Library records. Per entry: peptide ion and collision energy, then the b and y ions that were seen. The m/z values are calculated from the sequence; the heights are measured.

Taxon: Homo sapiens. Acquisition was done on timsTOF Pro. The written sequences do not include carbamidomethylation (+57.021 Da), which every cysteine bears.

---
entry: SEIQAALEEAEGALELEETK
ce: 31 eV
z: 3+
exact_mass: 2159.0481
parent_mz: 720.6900
peaks:
  330.166: 0.824  # b3
  595.301: 1.000  # y11++
  659.822: 0.866  # y12++
  713.383: 0.403  # b7
  724.344: 0.983  # y13++
  842.425: 0.739  # b8
  971.468: 0.773  # b9
  972.494: 0.782  # y18++

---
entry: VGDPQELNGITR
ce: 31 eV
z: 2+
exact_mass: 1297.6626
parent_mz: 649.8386
peaks:
  272.124: 0.262  # b3
  276.167: 0.342  # y2
  369.177: 0.124  # b4
  389.251: 0.202  # y3
  446.272: 0.390  # y4
  497.235: 0.129  # b5
  560.315: 0.219  # y5
  626.278: 0.168  # b6
  673.399: 0.689  # y6
  739.362: 0.160  # b7
  802.442: 1.000  # y7
  853.405: 0.144  # b8
  910.427: 0.130  # b9
  930.500: 0.306  # y8
  1023.511: 0.077  # b10
  1027.553: 0.246  # y9
  1124.558: 0.034  # b11
  1142.580: 0.099  # y10
  1199.601: 0.210  # y11

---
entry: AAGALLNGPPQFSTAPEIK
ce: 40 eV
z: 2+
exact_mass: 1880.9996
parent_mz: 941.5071
peaks:
  260.197: 1.000  # y2
  384.224: 0.696  # b5
  486.292: 0.319  # y4
  497.308: 0.711  # b6
  611.351: 0.489  # b7
  658.377: 0.385  # y6
  668.373: 0.844  # b8
  745.409: 0.326  # y7
  1117.589: 0.207  # y10
  1214.642: 0.400  # y11
  1396.722: 0.459  # b15

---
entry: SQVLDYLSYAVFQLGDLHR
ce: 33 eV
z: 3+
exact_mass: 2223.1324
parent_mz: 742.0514
peaks:
  216.098: 0.712  # b2
  312.178: 0.361  # y2
  315.166: 0.320  # b3
  425.262: 0.284  # y3
  428.250: 0.557  # b4
  493.264: 0.299  # y8++
  540.289: 0.340  # y4
  543.277: 0.541  # b5
  578.317: 0.402  # y10++
  597.310: 0.794  # y5
  659.849: 0.366  # y11++
  703.365: 0.428  # y12++
  706.341: 0.474  # b6
  710.394: 0.969  # y6
  759.907: 0.443  # y13++
  819.425: 0.175  # b7
  838.453: 0.634  # y7
  841.438: 1.000  # y14++
  898.952: 0.330  # y15++
  906.457: 0.222  # b8
  955.494: 0.768  # y16++
  985.521: 0.320  # y8
  1005.028: 0.588  # y17++
  1025.518: 0.289  # b18++
  1069.520: 0.170  # b9
  1084.590: 0.268  # y9
  1140.557: 0.366  # b10
  1155.627: 0.201  # y10
  1239.626: 0.531  # b11
  1318.690: 0.124  # y11
  1405.722: 0.526  # y12

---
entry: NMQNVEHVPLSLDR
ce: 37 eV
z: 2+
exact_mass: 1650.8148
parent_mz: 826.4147
peaks:
  374.149: 0.677  # b3
  403.230: 0.241  # y3
  488.192: 0.444  # b4
  490.262: 0.485  # y4
  587.261: 0.402  # b5
  603.346: 0.105  # y5
  700.399: 1.000  # y6
  716.303: 0.207  # b6
  799.467: 0.365  # y7
  853.362: 0.440  # b7
  936.526: 0.195  # y8
  952.431: 0.226  # b8
  1049.483: 0.150  # b9
  1065.569: 0.447  # y9
  1164.637: 0.195  # y10
  1406.739: 0.180  # y12

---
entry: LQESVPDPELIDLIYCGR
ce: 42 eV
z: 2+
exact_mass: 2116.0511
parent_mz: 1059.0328
peaks:
  371.193: 0.275  # b3
  458.225: 0.491  # b4
  555.234: 0.509  # y4
  557.293: 1.000  # b5
  769.373: 0.503  # b7
  995.468: 0.204  # b9
  1560.773: 0.623  # y13

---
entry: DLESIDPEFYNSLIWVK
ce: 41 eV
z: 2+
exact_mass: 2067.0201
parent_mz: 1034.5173
peaks:
  229.118: 1.000  # b2
  358.161: 0.550  # b3
  432.261: 0.735  # y3
  445.193: 0.910  # b4
  545.345: 0.185  # y4
  558.277: 0.545  # b5
  658.429: 0.365  # y5
  673.304: 0.325  # b6
  745.461: 0.350  # y6
  770.357: 0.625  # b7
  859.504: 0.635  # y7
  1022.567: 0.490  # y8
  1046.468: 0.525  # b9
  1169.635: 0.170  # y9
  1395.731: 0.205  # y11
  1510.758: 0.045  # y12
  1523.690: 0.275  # b13

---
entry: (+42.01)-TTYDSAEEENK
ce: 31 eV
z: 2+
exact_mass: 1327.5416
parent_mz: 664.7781
peaks:
  390.198: 0.523  # y3
  519.241: 0.477  # y4
  719.321: 1.000  # y6
  806.353: 0.375  # y7
  810.315: 0.992  # b7
  939.358: 0.383  # b8

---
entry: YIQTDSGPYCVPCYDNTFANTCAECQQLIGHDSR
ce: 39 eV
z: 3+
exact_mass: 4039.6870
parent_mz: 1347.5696
peaks:
  405.213: 0.626  # b3
  514.237: 0.724  # y4
  708.320: 0.488  # b6
  1054.468: 1.000  # y18++
  1284.557: 0.309  # b11

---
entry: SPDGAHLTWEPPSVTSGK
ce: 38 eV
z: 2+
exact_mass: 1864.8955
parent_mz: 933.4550
peaks:
  291.166: 0.679  # y3
  392.214: 0.564  # y4
  565.237: 0.736  # b6
  675.367: 1.000  # y7
  678.321: 0.350  # b7
  772.420: 0.507  # y8
  779.368: 0.350  # b8
  901.463: 0.514  # y9
  965.448: 0.086  # b9
  1094.490: 0.236  # b10
  1188.589: 0.271  # y11
  1191.543: 0.164  # b11
  1301.674: 0.271  # y12

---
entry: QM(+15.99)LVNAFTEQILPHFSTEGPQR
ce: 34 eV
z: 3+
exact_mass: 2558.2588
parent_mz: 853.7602
peaks:
  389.185: 0.453  # b3
  400.230: 0.427  # y3
  457.252: 0.244  # y4
  488.254: 0.600  # b4
  529.754: 0.693  # y9++
  578.281: 1.000  # y10++
  602.297: 0.396  # b5
  634.823: 0.378  # y11++
  673.334: 0.307  # b6
  691.365: 0.440  # y12++
  774.374: 0.116  # y7
  819.915: 0.413  # y14++
  820.402: 0.293  # b7
  870.439: 0.369  # y15++
  921.442: 0.262  # y8
  921.450: 0.333  # b8
  943.973: 0.276  # y16++
  979.492: 0.533  # y17++
  1036.513: 0.271  # y18++
  1050.492: 0.227  # b9
  1058.501: 0.440  # y9
  1086.048: 0.489  # y19++
  1142.590: 0.391  # y20++
  1155.554: 0.196  # y10

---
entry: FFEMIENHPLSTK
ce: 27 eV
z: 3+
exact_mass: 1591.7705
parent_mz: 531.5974
peaks:
  248.160: 0.538  # y2
  295.144: 0.550  # b2
  335.193: 0.669  # y3
  398.719: 0.656  # y7++
  519.783: 0.575  # y9++
  545.329: 0.300  # y5
  573.258: 0.587  # b9++
  649.824: 1.000  # y11++
  925.474: 0.331  # y8
  1038.558: 0.325  # y9